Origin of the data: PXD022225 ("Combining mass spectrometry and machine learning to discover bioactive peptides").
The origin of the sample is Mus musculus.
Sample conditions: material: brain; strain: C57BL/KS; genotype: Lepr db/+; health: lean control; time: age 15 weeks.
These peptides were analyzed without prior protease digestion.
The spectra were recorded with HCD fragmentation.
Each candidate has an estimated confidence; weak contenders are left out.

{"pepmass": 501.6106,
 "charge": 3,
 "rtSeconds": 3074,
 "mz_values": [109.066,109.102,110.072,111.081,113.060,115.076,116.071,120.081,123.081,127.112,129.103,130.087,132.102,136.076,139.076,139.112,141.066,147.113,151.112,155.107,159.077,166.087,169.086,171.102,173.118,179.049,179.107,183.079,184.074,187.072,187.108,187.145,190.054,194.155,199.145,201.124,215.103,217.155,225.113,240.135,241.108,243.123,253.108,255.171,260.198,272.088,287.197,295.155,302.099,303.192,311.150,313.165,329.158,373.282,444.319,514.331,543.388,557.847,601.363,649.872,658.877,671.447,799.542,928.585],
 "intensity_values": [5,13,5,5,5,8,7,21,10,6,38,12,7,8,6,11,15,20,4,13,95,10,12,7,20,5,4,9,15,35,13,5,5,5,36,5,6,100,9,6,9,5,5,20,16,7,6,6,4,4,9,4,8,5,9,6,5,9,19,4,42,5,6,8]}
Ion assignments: 147.113 y(1) +K; 260.198 y(2) +L; 373.282 y(3) +L; 187.145 y(3)²⁺; 444.319 y(4) +A; 543.388 y(5) +V; 671.447 y(6) +Q; 799.542 y(7) +K; 928.585 y(8) +E; 514.331 y(9)²⁺ +V; 557.847 y(10)²⁺ +S; 601.363 y(11)²⁺ +S; 658.877 y(12)²⁺ +D; 187.072 b(2) +DA; 302.099 b(3) +D; 129.103 y(1)-H2O; 130.087 y(1)-NH3; 649.872 y(12)-H2O²⁺; 159.077 a(2)
Best candidate: DADSSVEKQVALLK 0.99
Modified residues: none
Elemental formula: C64H111N17O24
Error: +7.4 ppm
Backbone bonds with an ion: 12 of 13
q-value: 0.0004
Source protein: Protachykinin-1 (Tac1, P41539)
Taxon: Mus musculus